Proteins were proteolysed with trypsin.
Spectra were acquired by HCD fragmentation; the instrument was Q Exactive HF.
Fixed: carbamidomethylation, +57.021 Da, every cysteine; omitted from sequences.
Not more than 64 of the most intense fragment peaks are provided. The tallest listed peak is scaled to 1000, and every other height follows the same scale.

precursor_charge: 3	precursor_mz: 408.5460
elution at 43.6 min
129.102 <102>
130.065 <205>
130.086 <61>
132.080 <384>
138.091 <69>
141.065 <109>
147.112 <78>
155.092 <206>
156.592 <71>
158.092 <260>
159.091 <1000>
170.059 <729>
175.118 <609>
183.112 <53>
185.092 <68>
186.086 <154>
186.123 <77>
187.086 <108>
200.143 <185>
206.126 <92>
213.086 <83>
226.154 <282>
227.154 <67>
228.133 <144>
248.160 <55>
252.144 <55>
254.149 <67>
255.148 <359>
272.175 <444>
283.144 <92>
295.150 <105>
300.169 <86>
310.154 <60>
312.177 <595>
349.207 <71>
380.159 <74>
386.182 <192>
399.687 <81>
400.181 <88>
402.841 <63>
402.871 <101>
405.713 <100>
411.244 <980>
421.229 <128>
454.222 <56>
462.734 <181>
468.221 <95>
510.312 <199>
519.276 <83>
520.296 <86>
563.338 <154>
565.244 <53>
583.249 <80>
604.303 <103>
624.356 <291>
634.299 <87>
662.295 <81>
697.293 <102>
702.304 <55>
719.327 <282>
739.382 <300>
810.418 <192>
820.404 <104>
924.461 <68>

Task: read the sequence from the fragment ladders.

Precursor record: m/z 408.5460 | charge 3+ | neutral mass 1222.616 Da.

Here is the y series, read from the C-terminus and starting from water plus a proton (19.018):
y1 175.118: +156.100 = R
y2 312.177: +137.059 = H
y3 411.244: +99.067 = V
y4 510.312: +99.068 = V
y5 624.356: +114.044 = N
y6 739.382: +115.026 = D
y7 810.418: +71.036 = A
y8 924.461: +114.043 = N
MH+ minus the last y ion: 299.16 = perhaps L/I + W (order unknown)

Result: [gap 299.16]NADNVVHR, incomplete where a mass is shown.

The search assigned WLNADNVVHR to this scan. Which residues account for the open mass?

299.16: WL, 299.163 by calculation
Total: 1222.621 Da calculated, 1222.616 Da from the precursor.

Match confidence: secure, 99%
Assignments: y1 +R 175.118 | y2 +H 312.177 | y2(2+) 156.592 | y3 +V 411.244 | y3(2+) 206.126 | y4 +V 510.312 | y5 +N 624.356 | y6 +D 739.382 | y7 +A 810.418 | y7(2+) 405.713 | y8 +N 924.461 | y8(2+) 462.734 | y9(2+) +L 519.276 | b2 +WL 300.169 | y1-NH3 158.092 | y2-NH3 295.150 | y8-NH3(2+) 454.222 | b4-NH3 468.221 | b5-NH3 583.249 | b6-NH3 697.293 | a2 272.175 | prec-NH3(3+) 402.871 | internal-NA 186.086 | internal-LN 228.133 | internal-ADNV 400.181 | W immonium 159.091